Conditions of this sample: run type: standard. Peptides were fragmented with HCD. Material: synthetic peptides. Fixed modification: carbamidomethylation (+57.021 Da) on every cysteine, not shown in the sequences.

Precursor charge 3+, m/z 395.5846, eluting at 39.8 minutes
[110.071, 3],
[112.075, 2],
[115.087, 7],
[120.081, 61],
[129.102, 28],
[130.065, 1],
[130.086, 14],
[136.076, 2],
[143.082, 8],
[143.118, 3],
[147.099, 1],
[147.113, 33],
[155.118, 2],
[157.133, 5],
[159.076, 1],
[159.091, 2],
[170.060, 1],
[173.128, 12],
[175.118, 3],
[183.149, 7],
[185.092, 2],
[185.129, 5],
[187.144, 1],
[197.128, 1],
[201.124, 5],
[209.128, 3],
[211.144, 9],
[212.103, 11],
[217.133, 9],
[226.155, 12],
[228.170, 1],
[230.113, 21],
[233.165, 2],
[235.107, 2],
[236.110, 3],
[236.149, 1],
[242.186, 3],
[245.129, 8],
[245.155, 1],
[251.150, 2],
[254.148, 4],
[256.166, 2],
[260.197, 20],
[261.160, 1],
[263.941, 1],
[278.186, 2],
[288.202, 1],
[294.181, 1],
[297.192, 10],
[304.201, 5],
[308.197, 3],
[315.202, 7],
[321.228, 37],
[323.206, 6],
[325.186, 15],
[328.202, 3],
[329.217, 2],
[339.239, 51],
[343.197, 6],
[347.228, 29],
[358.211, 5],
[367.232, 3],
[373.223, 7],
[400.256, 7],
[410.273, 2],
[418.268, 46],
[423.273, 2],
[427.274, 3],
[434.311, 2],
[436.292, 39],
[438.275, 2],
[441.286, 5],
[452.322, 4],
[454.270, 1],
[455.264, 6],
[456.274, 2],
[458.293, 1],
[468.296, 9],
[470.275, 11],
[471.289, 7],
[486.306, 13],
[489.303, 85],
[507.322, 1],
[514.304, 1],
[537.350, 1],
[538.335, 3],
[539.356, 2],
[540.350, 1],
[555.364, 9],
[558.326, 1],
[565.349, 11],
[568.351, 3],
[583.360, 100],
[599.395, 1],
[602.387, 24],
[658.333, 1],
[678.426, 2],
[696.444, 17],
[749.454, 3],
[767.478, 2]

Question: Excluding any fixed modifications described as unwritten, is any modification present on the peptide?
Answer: Modifications to report: none.

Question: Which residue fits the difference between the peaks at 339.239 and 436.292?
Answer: A difference of 97.053 is observed; it matches proline (P), residue mass 97.053.

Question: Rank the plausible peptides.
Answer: KPLPFLAASIK
Confidence: very high, 99%
Not ruled out: -

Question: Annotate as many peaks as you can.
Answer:
m/z 583.360: b5
m/z 489.303: y5
m/z 120.081: immonium F
m/z 339.239: b3
m/z 418.268: y4
m/z 436.292: b4
m/z 321.228: b3-H2O
m/z 147.113: y1
m/z 347.228: y3
m/z 129.102: y1-H2O
m/z 602.387: y6
m/z 230.113: int(AAS)
m/z 260.197: y2
m/z 696.444: b6
m/z 130.086: y1-NH3
m/z 226.155: b2
m/z 212.103: int(AAS-H2O)
m/z 565.349: b5-H2O
m/z 211.144: int(PL)
m/z 555.364: a5
m/z 217.133: int(PF-CO)
m/z 143.082: int(AA)
m/z 245.129: int(PF)
m/z 471.289: y5-H2O
m/z 183.149: int(PL-CO)
m/z 400.256: y4-H2O
m/z 115.087: int(AA-CO)
m/z 343.197: int(LAAS)
m/z 455.264: int(PLPF)
m/z 358.211: int(LPF)
m/z 157.133: int(LA-CO)
m/z 185.129: int(LA)
m/z 201.124: y4-NH3²⁺
m/z 242.186: y2-H2O
m/z 209.128: b2-NH3
m/z 749.454: y7
m/z 568.351: int(PLPFL)
m/z 308.197: int(PLP)
m/z 767.478: b7
m/z 233.165: int(FL-CO)
m/z 329.217: y3-H2O
m/z 256.166: int(LAA)
m/z 159.076: int(AS)
m/z 454.270: b9-H2O²⁺
m/z 261.160: int(FL)
m/z 236.149: y5-H2O²⁺
m/z 245.155: y5²⁺

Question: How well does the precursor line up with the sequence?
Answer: Since the calculated m/z is 395.5849, the error works out to -0.8 ppm.

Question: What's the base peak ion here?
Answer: m/z 583.360 represents b5, namely the first 5 residues (KPLPF), charge 1+.

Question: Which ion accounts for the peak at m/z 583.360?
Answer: The peak at m/z 583.360 comes from b5, that is, the first 5 residues (KPLPF), charge 1+.

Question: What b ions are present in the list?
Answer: b2, b3, b4, b5, b6 and b7.